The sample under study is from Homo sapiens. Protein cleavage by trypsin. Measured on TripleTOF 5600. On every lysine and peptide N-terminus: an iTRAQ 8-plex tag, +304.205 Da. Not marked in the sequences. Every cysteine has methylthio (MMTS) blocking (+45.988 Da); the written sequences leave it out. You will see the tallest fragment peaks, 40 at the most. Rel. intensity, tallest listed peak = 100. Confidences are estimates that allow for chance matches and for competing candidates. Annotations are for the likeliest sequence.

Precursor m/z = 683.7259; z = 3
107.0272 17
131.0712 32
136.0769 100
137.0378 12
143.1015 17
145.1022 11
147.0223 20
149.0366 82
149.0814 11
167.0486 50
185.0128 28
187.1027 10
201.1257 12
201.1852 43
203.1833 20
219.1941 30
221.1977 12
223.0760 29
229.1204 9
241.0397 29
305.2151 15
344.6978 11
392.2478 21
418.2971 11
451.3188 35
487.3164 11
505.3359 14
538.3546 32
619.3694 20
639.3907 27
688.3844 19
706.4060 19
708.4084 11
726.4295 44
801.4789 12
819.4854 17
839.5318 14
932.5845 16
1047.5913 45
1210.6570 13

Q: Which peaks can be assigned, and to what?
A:
- Imm-Y, 136.0769
- b7, 1047.5913
- y4, 726.4295
- y1, 451.3188
- y2, 538.3546
- y3, 639.3907
- b1, 392.2478
- b3, 619.3694
- b4, 706.4060
- b4-H2O, 688.3844
- b5, 819.4854
- b6, 932.5845
- tag ion, 305.2151
- b2, 505.3359
- b8, 1210.6570
- b5-H2O, 801.4789
- y4-H2O, 708.4084
- b2-H2O, 487.3164
- int. LD, 229.1204

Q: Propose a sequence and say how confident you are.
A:
* SINSILDYISTSK (prob. 0.99)

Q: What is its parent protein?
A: COP9 signalosome complex subunit 2 (COPS2, P61201), residues 111 to 123.